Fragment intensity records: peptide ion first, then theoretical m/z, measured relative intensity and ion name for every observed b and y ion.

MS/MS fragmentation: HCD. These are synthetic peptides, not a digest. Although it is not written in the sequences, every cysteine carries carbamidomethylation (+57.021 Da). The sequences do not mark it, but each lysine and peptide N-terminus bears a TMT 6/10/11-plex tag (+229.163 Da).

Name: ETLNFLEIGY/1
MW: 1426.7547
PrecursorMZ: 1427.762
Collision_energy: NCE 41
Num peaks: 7
359.2128 719 b1
460.2605 789 b2
573.3445 440 b3
687.3875 999 b4
834.4559 360 b5
947.5400 80 b6
1076.5825 40 b7

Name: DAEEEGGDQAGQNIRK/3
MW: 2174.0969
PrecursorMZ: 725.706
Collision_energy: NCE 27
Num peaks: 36
323.2341 20 y3++
345.1971 669 b1
376.2757 160 y1
380.2556 20 y4++
416.2343 90 b2
444.2849 10 y5++
472.7956 50 y6++
508.3141 50 y7++
532.3768 20 y2
545.2769 160 b3
572.3434 999 y8++
629.8569 40 y9++
645.4609 10 y3
658.3676 30 y10++
674.3195 220 b4
686.8784 240 y11++
751.3997 160 y12++
759.5038 20 y4
803.3621 220 b5
815.9210 170 y13++
860.3835 60 b6
880.4423 100 y14++
900.4215 70 b15++
915.9608 689 y15++
917.4050 80 b7
944.5839 70 y6
1015.6210 40 y7
1032.4319 549 b8
1143.6796 30 y8
1160.4905 70 b9
1231.5276 40 b10
1288.5491 40 b11
1372.7494 30 y11
1416.6077 20 b12
1501.7920 20 y12
1530.6506 10 b13

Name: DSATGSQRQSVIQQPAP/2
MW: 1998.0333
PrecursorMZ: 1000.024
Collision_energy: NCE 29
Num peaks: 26
116.0706 50 y1
187.1077 50 y2
284.1605 200 y3
345.1971 120 b1
412.2191 40 y4
432.2292 20 b2
503.2663 40 b3
540.2776 20 y5
580.7965 10 b9++
604.3140 50 b4
624.3125 10 b10++
673.8467 60 b11++
730.3887 80 b12++
794.4180 250 b13++
858.4473 969 b14++
876.4260 20 b7
906.9737 170 b15++
942.4922 999 b16++
1032.5271 20 b8
1346.6862 20 b11
1395.7339 30 y13
1459.7703 70 b12
1496.7816 20 y14
1587.8289 70 b13
1654.8507 50 y16
1715.8875 100 b14

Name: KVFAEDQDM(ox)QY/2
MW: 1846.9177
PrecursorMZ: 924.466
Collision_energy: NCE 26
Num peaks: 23
310.1397 90 y2
457.1751 90 y3
517.3259 80 b5++
572.2021 30 y4
574.8394 509 b6++
587.4281 150 b1
638.8687 120 b7++
686.4965 120 b2
696.3822 999 b8++
700.2607 50 y5
769.8999 450 b9++
815.2876 20 y6
833.5649 140 b3
833.9292 709 b10++
904.6021 130 b4
1015.3673 20 y8
1033.6447 170 b5
1148.6716 290 b6
1162.4358 20 y9
1261.5042 10 y10
1276.7301 120 b7
1391.7571 240 b8
1538.7925 70 b9

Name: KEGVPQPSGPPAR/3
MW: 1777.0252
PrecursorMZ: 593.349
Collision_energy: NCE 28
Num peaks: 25
175.1190 80 y1
294.2177 20 b1++
341.1876 120 y7++
358.7390 140 b2++
387.2497 100 b3++
436.7839 999 b4++
440.2616 30 y4
453.7432 350 y9++
485.3103 50 b5++
497.2831 40 y5
549.3396 749 b6++
584.3151 50 y6
597.8660 30 b7++
641.3820 60 b8++
669.8927 120 b9++
681.3679 529 y7
716.4707 10 b2
718.4191 20 b10++
773.4922 20 b3
802.4641 60 b12++
809.4265 30 y8
872.5605 270 b4
906.4792 380 y9
1062.5691 40 y11
1097.6719 20 b6

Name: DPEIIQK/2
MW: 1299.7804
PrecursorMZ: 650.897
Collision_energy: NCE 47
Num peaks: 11
345.1971 999 b1
376.2757 290 y1
442.2499 60 b2
504.3343 240 y2
571.2925 460 b3
617.4184 150 y3
684.3766 160 b4
730.5024 50 y4
797.4606 40 b5
859.5450 10 y5
956.5978 60 y6

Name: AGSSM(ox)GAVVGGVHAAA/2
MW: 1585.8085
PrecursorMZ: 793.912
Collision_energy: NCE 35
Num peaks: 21
232.1292 24 y3
301.2073 153 b1
358.2288 71 b2
369.1881 823 y4
445.2608 106 b3
468.2565 59 y5
525.2780 71 y6
532.2928 176 b4
582.2994 153 y7
678.3506 999 b13++
679.3282 71 b5
681.3679 94 y8
713.8691 388 b14++
736.3497 153 b6
749.3877 165 b15++
807.3868 529 b7
906.4553 564 b8
1005.5236 270 b9
1062.5452 106 b10
1119.5665 494 b11
1218.6350 646 b12

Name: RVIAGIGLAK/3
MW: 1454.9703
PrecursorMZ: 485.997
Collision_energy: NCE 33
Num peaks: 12
363.7448 40 b5++
376.2757 50 y1
420.2869 30 b6++
447.3128 150 y2
448.7976 70 b7++
486.3262 999 y8++
505.3396 50 b8++
540.8582 10 b9++
560.3969 20 y3
617.4184 90 y4
726.4824 20 b5
896.5879 20 b7

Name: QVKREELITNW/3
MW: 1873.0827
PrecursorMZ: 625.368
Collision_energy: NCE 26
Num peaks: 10
205.0972 160 y1
319.1401 90 y2
420.1878 60 y3
550.3530 30 b5++
614.8743 110 b6++
671.4164 180 b7++
727.9584 420 b8++
758.9379 50 y10++
778.4822 470 b9++
835.5037 999 b10++

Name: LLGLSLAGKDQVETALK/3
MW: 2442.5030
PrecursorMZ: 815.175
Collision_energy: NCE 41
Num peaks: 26
343.2543 999 b1
376.2757 909 y1
456.3383 280 b2
489.3598 250 y2
513.3598 290 b3
560.3969 140 y3
626.4438 200 b4
661.4446 190 y4
713.4759 230 b5
713.9553 270 b10++
745.4531 60 y9++
773.9639 60 y10++
777.9846 200 b11++
790.4872 210 y5
809.4824 80 y11++
826.5599 90 b6
827.5188 80 b12++
889.5556 90 y6
892.0401 90 b13++
897.5970 110 b7
909.5405 110 y13++
942.5640 70 b14++
994.5933 90 y15++
1017.6142 120 y7
1051.1353 80 y16++
1132.6411 50 y8

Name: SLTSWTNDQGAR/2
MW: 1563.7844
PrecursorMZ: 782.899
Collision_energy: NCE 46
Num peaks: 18
175.1190 759 y1
246.1561 70 y2
303.1775 150 y3
317.2022 899 b1
430.2863 470 b2
431.2361 999 y4
531.3340 440 b3
546.2631 60 y5
618.3660 440 b4
660.3060 50 y6
761.3536 70 y7
804.4453 70 b5
905.4930 30 b6
947.4330 40 y8
1034.4650 50 y9
1134.5629 30 b8
1135.5127 20 y10
1248.5967 20 y11

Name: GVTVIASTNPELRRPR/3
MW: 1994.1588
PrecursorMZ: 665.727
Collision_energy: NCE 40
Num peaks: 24
175.1190 390 y1
272.1717 320 y2
287.1917 230 b1
349.2326 140 y5++
386.2601 290 b2
428.2728 60 y3
462.2803 80 y7++
487.3078 410 b3
519.3018 20 y8++
569.8256 20 y9++
586.3762 999 b4
648.8602 40 y11++
699.4603 480 b5
705.4022 30 y12++
754.9364 30 y13++
770.4974 290 b6
784.4539 100 b13++
805.4603 80 y14++
857.5294 130 b7
862.5045 50 b14++
911.0308 260 b15++
923.5533 50 y7
958.5771 60 b8
1072.6200 110 b9